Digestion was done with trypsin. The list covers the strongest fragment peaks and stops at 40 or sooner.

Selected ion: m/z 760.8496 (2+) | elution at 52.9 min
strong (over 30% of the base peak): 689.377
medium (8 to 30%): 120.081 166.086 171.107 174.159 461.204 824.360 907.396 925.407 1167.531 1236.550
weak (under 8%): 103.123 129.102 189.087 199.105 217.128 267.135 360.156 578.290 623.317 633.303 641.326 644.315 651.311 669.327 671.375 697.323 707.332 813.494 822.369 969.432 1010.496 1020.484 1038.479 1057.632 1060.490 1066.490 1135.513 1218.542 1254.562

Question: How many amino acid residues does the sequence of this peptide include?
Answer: Its length is 13 residues.

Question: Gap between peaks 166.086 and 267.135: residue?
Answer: A residue mass of 101.048, that of threonine (T), matches the observed gap of 101.049.

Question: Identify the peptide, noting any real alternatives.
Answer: TPFDPEHTIESTF
Estimated probability: 99%

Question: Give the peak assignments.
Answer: 925.407 b8, 120.081 imm. F, 1167.531 b10, 1236.550 b11-H2O, 166.086 y1, 907.396 b8-H2O, 461.204 b4, 824.360 b7, 267.135 y2, 199.105 b2, 707.332 int(PEHTIE), 360.156 int(PFD), 1254.562 b11, 1060.490 y9, 1038.479 b9, 1010.496 a9, 578.290 y5-H2O, 1020.484 b9-H2O

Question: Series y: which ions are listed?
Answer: y1, y2 and y9.

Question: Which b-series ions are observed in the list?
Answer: b2, b4, b7, b8, b9, b10 and b11.

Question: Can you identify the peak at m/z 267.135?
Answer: That peak, m/z 267.135, is y2: the last 2 residues (TF), charge 1+.